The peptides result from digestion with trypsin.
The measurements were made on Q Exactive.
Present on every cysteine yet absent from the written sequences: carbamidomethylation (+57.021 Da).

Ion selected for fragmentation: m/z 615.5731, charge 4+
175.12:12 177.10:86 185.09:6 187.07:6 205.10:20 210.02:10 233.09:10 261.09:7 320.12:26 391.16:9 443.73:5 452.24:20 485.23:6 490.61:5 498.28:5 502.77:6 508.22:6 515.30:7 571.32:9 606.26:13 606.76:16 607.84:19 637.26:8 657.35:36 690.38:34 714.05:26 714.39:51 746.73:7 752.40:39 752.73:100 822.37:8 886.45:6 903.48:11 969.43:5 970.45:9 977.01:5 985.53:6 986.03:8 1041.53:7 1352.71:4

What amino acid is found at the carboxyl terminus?
R, arginine.

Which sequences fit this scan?
GFDAVEEIERVPLTPSGFPSRR, 99%

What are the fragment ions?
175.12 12 y1
177.10 86 a2
185.09 6 int. PS
187.07 6 int. DA
205.10 20 b2
210.02 10 ?
233.09 10 ?
261.09 7 ?
320.12 26 b3
391.16 9 b4
443.73 5 y8-NH3++
452.24 20 y8++
485.23 6 ?
490.61 5 y13+++
498.28 5 y4-NH3
502.77 6 y9++
508.22 6 ?
515.30 7 y4
571.32 9 y15+++
606.26 13 ?
606.76 16 ?
607.84 19 y11++
637.26 8 ?
657.35 36 y17+++
690.38 34 y18+++
714.05 26 y19+++
714.39 51 y19+++ 13C
746.73 7 ?
752.40 39 y20+++
752.73 100 y20+++ 13C
822.37 8 ?
886.45 6 y8-NH3
903.48 11 y8
969.43 5 ?
970.45 9 ?
977.01 5 y17-NH3++
985.53 6 y17++
986.03 8 ?
1041.53 7 ?
1352.71 4 ?